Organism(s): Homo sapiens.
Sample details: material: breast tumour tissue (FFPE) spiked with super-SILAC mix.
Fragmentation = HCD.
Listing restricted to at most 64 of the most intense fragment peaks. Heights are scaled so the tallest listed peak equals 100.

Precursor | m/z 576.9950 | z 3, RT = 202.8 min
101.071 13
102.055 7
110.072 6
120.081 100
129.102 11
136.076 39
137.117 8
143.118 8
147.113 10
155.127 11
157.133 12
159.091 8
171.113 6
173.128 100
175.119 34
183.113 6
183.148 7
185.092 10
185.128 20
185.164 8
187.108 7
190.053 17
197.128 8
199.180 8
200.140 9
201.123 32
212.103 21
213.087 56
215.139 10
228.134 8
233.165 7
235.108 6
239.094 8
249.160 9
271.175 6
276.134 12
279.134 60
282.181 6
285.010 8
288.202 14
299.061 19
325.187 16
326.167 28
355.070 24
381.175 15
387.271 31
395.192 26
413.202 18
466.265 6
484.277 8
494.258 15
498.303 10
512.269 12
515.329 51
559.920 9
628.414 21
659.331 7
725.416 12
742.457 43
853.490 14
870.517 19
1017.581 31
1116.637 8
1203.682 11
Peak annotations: 175.119 is y1 +R, 288.202 is y2 +I, 387.271 is y3 +V, 515.329 is y4 +Q, 628.414 is y5 +L, 742.457 is y6 +N, 870.517 is y7 +Q, 1017.581 is y8 +F, 1203.682 is y10 +SV, 201.123 is b2 +SL, 413.202 is b4 +PD, 271.175 is y2-NH3, 498.303 is y4-NH3, 853.490 is y7-NH3, 183.113 is b2-H2O, 395.192 is b4-H2O, 173.128 is a2, 185.092 is internal PD-CO, 187.108 is internal SV, 200.140 is internal NL-CO, 213.087 is internal PD, 228.134 is internal NL, 276.134 is internal FQ, 512.269 is internal PDLSV, 101.071 is imm. Q, 120.081 is imm. F
Top hit: SLPDLSVFQNLQVIR, probability 0.99
Formula: C78H129N21O23
Calculated mass: 1727.9570 Da
Mass error: +3.6 ppm
Share of listed intensity explained: 58%
Cleavages seen: 11 of 14
From protein: Receptor tyrosine-protein kinase erbB-2 (ERBB2, P04626)
Measured neutral mass: 1727.963 Da
Residues the ladder does not order: S1-L2, P3-D4, S6-V7